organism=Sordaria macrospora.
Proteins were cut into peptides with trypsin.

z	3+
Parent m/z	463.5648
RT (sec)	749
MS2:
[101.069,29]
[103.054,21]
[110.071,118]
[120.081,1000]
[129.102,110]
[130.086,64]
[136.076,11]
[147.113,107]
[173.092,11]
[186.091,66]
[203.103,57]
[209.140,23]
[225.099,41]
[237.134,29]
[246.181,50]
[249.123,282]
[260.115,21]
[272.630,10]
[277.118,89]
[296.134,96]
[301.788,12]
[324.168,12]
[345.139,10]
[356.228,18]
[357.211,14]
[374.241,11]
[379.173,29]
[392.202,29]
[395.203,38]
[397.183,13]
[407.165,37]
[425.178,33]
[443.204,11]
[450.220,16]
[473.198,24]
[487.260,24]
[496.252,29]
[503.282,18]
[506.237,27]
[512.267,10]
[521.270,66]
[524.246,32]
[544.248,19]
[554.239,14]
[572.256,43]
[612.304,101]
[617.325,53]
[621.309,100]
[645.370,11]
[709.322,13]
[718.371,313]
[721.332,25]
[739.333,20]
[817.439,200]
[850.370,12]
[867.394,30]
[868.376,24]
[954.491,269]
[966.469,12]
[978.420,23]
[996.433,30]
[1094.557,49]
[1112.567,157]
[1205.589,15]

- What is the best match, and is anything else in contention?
  1. FEASHVTNEQVK, probability 99%

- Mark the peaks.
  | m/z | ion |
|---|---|
| 120.081 | imm F |
| 718.371 | y6+ |
| 249.123 | a2+ |
| 954.491 | y8+ |
| 817.439 | y7+ |
| 1112.567 | y10+ |
| 110.071 | imm H |
| 129.102 | y1-H2O+ |
| 147.113 | y1+ |
| 612.304 | y11-H2O++ |
| 621.309 | y11++ |
| 296.134 | ASH internal |
| 277.118 | b2+ |
| 521.270 | y9++ |
| 130.086 | y1-NH3+ |
| 617.325 | y5+ |
| 246.181 | y2+ |
| 1094.557 | y10-H2O+ |
| 225.099 | SH internal |
| 395.203 | ASHV internal |
| 425.178 | EASH internal |
| 237.134 | HV internal |
| 101.069 | imm Q |
| 473.198 | TNEQ internal |
| 209.140 | HV-CO internal |
| 503.282 | y4+ |
| 356.228 | y3-H2O+ |
| 554.239 | b5-H2O+ |
| 357.211 | y3-NH3+ |
| 324.168 | SHV internal |
| 374.241 | y3+ |
| 345.139 | TNE internal |
| 512.267 | y9-H2O++ |